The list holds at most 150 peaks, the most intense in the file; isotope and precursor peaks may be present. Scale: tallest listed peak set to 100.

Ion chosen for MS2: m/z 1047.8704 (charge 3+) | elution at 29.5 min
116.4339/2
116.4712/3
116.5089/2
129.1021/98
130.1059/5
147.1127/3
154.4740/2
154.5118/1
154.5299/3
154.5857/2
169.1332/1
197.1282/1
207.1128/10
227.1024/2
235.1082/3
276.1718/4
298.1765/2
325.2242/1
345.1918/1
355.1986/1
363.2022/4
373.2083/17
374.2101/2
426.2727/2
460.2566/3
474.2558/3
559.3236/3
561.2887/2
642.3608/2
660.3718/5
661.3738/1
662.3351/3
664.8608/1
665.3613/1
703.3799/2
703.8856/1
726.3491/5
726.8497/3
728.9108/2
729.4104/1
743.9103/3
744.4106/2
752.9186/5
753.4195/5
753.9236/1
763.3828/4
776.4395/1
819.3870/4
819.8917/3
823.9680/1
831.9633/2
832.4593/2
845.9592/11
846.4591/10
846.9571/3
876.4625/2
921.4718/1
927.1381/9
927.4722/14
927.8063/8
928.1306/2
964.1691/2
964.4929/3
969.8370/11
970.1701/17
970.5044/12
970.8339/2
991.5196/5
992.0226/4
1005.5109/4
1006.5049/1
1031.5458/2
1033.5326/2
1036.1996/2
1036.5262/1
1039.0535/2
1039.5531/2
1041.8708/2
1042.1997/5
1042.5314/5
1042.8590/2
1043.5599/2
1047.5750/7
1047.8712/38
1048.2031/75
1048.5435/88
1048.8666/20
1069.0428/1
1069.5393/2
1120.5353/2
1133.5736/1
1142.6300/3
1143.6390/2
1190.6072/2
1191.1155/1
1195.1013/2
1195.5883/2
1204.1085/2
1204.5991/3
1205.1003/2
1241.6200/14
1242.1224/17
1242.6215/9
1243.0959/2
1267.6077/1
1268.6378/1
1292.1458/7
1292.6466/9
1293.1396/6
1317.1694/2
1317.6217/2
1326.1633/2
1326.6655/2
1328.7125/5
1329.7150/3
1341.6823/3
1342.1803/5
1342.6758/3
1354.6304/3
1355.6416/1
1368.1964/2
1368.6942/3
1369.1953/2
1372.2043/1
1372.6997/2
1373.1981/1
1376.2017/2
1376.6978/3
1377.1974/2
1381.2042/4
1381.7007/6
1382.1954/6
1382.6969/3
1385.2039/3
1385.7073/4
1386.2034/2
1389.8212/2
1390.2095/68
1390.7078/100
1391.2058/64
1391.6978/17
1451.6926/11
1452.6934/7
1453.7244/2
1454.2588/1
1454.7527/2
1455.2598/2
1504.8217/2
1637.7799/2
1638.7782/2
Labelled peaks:
147.11,y1
373.21,y3
474.26,y4
561.29,y5
662.34,y6
763.38,y7
876.46,y8
1005.51,y9
1120.54,y10
1267.61,y11
1354.63,y12
1451.69,y13
726.35,y13++
1637.78,y14
819.39,y14++
1241.62,y21++
1292.15,y22++
1341.68,y23++
1390.21,y24++
927.14,y24+++
1454.26,y25++
969.84,y25+++
235.11,b2
363.20,b3
460.26,b4
559.32,b5
660.37,b6
703.38,b12++
1504.82,b13
752.92,b13++
845.96,b14++
1069.04,b18++
1133.57,b19++
1385.20,b24++
129.10,y1-H2O
355.20,y3-H2O
1381.20,y24-H2O++
345.19,b3-H2O
642.36,b6-H2O
743.91,b13-H2O++
1326.16,b23-NH3++
1376.20,b24-H2O++
207.11,a2
1041.87,parent-H2O+++
1042.20,parent-NH3+++
1047.87,parent+++
169.13,PV-CO internal
197.13,PV internal
227.10,PE internal
276.17,FK internal
298.18,PVT internal
325.22,KPV internal
426.27,KPVT internal
130.11,y1-H2O iso1
374.21,y3 iso1
661.37,b6 iso1
703.89,b12++ iso1
726.85,y13++ iso1
744.41,b13-H2O++ iso1
753.42,b13++ iso1
753.92,b13++ iso2
819.89,y14++ iso1
846.46,b14++ iso1
846.96,b14++ iso2
927.47,y24+++ iso1
927.81,y24+++ iso2
970.17,y25+++ iso1
970.50,y25+++ iso2
970.83,y25+++ iso3
1042.53,parent-NH3+++ iso1
1042.86,parent-NH3+++ iso2
1048.20,parent+++ iso1
1048.54,parent+++ iso2
1069.54,b18++ iso1
1242.12,y21++ iso1
1242.62,y21++ iso2
1292.65,y22++ iso1
1293.14,y22++ iso2
1326.67,b23-NH3++ iso1
1342.18,y23++ iso1
1342.68,y23++ iso2
1355.64,y12 iso1
1376.70,b24-H2O++ iso1
1377.20,b24-H2O++ iso2
1381.70,y24-H2O++ iso1
1382.20,y24-H2O++ iso2
1382.70,y24-H2O++ iso3
1385.71,b24++ iso1
1386.20,b24++ iso2
1390.71,y24++ iso1
1391.21,y24++ iso2
1391.70,y24++ iso3
1452.69,y13 iso1
1454.75,y25++ iso1
1455.26,y25++ iso2
1638.78,y14 iso1
Ranking:
1. SFKPVTPSNRYKVWPSFDEITTSTPEK (0.99)
Modified residues: none
Molecular formula: C144H217N35O44
Calculated mass: 3140.5819 Da
Share of listed intensity explained: 87%
Bond coverage: 19 of 26
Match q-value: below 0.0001
From protein: Large ribosomal subunit protein uL2 (rplB, B2UMT7)
Residues: 5-31
Organism: Akkermansia muciniphila
Neutral mass: 3140.589 Da

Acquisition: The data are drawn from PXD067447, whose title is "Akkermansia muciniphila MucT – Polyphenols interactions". The sample under study is from Akkermansia muciniphila ATCC BAA-835. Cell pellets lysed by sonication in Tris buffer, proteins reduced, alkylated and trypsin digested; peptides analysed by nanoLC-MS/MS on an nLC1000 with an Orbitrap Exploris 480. Recorded for this sample: strain: MucT (ATCC BAA-835); material: cells; medium: basal medium; treatment: vehicle control; time: 21 h. The proteins underwent trypsin digestion. Instrument: Orbitrap Exploris 480; fragmentation: HCD.